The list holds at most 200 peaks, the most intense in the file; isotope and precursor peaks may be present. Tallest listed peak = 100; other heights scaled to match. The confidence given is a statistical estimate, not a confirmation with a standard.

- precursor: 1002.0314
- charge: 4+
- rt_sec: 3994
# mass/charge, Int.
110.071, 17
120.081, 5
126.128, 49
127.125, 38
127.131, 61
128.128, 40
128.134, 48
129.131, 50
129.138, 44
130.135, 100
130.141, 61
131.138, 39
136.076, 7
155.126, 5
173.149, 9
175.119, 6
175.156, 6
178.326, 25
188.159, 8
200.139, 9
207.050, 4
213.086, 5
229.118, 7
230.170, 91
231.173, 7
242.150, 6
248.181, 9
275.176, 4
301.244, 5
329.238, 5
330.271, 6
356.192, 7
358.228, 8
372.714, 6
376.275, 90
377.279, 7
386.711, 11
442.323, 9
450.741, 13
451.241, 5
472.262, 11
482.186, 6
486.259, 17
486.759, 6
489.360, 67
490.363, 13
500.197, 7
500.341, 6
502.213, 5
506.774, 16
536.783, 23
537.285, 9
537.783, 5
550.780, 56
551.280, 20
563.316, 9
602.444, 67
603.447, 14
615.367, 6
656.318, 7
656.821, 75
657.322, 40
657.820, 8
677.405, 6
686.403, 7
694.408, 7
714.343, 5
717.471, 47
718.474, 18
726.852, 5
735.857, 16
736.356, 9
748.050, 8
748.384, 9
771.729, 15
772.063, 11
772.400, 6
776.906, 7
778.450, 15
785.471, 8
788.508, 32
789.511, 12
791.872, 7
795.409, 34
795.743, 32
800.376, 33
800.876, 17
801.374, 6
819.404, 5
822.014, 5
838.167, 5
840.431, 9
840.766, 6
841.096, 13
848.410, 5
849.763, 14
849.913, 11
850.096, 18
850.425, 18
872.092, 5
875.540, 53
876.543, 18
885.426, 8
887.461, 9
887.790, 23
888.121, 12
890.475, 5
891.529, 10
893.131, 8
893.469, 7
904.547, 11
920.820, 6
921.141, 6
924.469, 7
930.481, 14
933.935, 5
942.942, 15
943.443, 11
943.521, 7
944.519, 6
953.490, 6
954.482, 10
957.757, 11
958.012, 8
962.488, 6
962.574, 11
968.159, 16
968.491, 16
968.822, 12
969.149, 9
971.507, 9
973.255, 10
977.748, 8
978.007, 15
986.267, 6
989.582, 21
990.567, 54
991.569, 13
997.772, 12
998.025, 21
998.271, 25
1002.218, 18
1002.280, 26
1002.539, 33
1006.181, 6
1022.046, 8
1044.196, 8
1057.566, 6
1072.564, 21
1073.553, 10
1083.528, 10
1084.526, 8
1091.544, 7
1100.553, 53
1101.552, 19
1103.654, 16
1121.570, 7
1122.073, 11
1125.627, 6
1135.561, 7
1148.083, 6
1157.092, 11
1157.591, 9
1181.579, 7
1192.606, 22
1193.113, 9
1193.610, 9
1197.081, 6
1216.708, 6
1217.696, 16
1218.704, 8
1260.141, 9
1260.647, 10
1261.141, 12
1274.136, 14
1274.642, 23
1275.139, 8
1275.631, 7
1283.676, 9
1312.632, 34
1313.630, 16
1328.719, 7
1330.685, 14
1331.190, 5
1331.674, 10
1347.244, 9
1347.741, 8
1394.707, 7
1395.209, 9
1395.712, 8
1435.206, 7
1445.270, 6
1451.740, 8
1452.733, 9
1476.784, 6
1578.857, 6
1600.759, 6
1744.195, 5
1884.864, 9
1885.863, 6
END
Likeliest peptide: (+229.16)-QREEQAEPDGTEVADK(+229.16)AAYLQNLN(+0.98)SADLLK(+229.16) (high)
Mods: a TMT 6/10/11-plex tag on the N-terminus, a TMT 6/10/11-plex tag on K16, deamidation on N24 and a TMT 6/10/11-plex tag on K30
Mass error: +0.4 ppm
Backbone bonds with an ion: 25 of 29
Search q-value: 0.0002
Taxon: Mus musculus
Neutral mass: 4004.096 Da
Order taken from the database: R2-E4, P8-D9, G10-T11
Fragment ions:
130.135: reporter ion
230.170: tag ion
376.275: y1+
656.821: b9++
602.444: y3+
489.360: y2+
130.141: reporter ion
127.131: reporter ion
550.780: b7++
990.567: y7+
1100.553: b7+
875.540: y6+
129.131: reporter ion
126.128: reporter ion
128.134: reporter ion
717.471: y4+
129.138: reporter ion
128.128: reporter ion
657.322: b9++ isotope
131.138: reporter ion
127.125: reporter ion
1312.632: b9+
795.409: b18+++
800.376: b12++
795.743: b18+++ isotope
788.508: y5+
998.271: precursor-NH3++++ 2nd isotope
887.790: b20+++ isotope
1274.642: b19++ isotope
1192.606: b18++
1072.564: a7+
998.025: precursor-NH3++++ isotope
551.280: b7++ isotope
1101.552: b7+ isotope
850.096: b19+++ isotope
850.425: b19+++ 2nd isotope
718.474: y4+ isotope
876.543: y6+ isotope
800.876: b12++ isotope
486.259: b6++
968.491: b22+++ isotope
735.857: b11++
1313.630: b9+ isotope
968.159: b22+++
1103.654: y8+
1217.696: y9+
771.729: b17+++
942.942: b15++
603.447: y3+ isotope
1330.685: b20++
849.763: b19+++
1274.136: b19++
991.569: y7+ isotope
450.741: b5++
490.363: y2+ isotope
968.822: b22+++ 2nd isotope
888.121: b20+++ 2nd isotope
997.772: precursor-NH3++++
789.511: y5+ isotope
772.063: b17+++ isotope
1122.073: b16++ isotope
943.443: b15++ isotope
386.711: b4++
849.913: b13++
1157.092: b17++
1083.528: b7-NH3+
954.482: b6-NH3+
1395.209: b21++ isotope
1884.864: b15+
748.384: b16+++ isotope
969.149: b22+++ 3rd isotope
1193.113: b18++ isotope
736.356: b11++ isotope
971.507: b6+
1157.591: b17++ isotope
1347.244: y21++
1193.610: b18++ 2nd isotope
887.461: b20+++
657.820: b9++ 2nd isotope
1347.741: y21++ isotope
885.426: b14++
358.228: b1+
1084.526: b7-NH3+ isotope
1218.704: y9+ isotope
1395.712: b21++ 2nd isotope
1451.740: b22++
748.050: b16+++
1044.196: b24+++
1275.139: b19++ 2nd isotope
136.076: imm(Y)
1328.719: y10-NH3+
231.173: tag ion isotope
500.197: internal PDGTE
943.521: a6+
377.279: y1+ isotope
1394.707: b21++
356.192: internal LQN
1121.570: b16++
1275.631: b19++ 3rd isotope
229.118: internal EV
772.400: b17+++ 2nd isotope
486.759: b6++ isotope
944.519: a6+ isotope
615.367: internal ADK(+229.16)A
242.150: internal LQ
1885.863: b15+ isotope
801.374: b12++ 2nd isotope
1148.083: b17-H2O++
500.341: internal K(+229.16)AA
1331.190: b20++ isotope
933.935: b15-H2O++
726.852: b11-H2O++
213.086: internal PD
451.241: b5++ isotope

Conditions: Organism of origin: Mus musculus. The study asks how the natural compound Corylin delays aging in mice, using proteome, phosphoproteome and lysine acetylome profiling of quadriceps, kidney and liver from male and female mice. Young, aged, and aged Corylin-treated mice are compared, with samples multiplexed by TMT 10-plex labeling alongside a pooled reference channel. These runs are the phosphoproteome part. Sample conditions: strain: C57BL/6J; material: quadriceps muscle; extract: TiO2 phosphopeptide enrichment (acetyl-lysine flow-through); sex: female; mixed groups: young, aged, aged + Corylin, pooled reference. The protease used was trypsin. The data come from Orbitrap Fusion Lumos.